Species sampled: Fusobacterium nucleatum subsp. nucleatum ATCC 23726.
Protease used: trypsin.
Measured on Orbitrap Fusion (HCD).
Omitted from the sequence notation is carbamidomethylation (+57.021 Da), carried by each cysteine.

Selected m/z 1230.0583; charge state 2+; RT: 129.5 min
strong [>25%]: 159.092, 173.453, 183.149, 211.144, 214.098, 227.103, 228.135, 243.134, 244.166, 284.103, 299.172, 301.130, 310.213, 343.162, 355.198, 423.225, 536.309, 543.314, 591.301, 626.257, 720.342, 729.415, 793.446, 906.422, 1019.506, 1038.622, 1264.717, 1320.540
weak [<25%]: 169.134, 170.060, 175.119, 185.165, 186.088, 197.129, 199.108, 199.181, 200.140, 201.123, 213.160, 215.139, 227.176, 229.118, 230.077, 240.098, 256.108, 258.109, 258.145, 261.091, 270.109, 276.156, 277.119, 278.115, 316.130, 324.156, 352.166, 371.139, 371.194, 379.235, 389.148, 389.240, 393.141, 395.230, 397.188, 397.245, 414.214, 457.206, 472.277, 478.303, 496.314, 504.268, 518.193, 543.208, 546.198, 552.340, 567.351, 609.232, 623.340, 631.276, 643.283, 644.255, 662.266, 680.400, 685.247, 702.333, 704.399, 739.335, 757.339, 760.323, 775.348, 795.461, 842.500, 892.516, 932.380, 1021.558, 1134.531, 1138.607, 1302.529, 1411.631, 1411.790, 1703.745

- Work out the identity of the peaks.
  276.156 -> y2 +EK, 389.240 -> y3 +L, 504.268 -> y4 +D, 591.301 -> y5 +S, 720.342 -> y6 +E, 906.422 -> y7 +W, 1019.506 -> y8 +I, 1134.531 -> y9 +D, 1411.631 -> y11 +NY, 1703.745 -> y13 +YE, 301.130 -> b2 +WN, 414.214 -> b3 +L, 643.283 -> b5 +ND, 258.145 -> y2-18, 702.333 -> y6-18, 284.103 -> b2-17, 397.188 -> b3-17, 626.257 -> b5-17, 739.335 -> b6-17, 343.162 -> internal LND, 393.141 -> internal NYD, 457.206 -> internal NLND, 518.193 -> internal WESD, 159.092 -> imm(W)

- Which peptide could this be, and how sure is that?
  WNLNDIYENYDIWESDLEK
Assignment confidence: very strong, 99%
Next best: -

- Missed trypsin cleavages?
  No missed cleavages.

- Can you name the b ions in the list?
  b2, b3 and b5.

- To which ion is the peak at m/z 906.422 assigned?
  m/z 906.422 is due to y7, that is, the last 7 residues (WESDLEK), charge 1+.

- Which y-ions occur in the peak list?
  y2, y3, y4, y5, y6, y7, y8, y9, y11 and y13.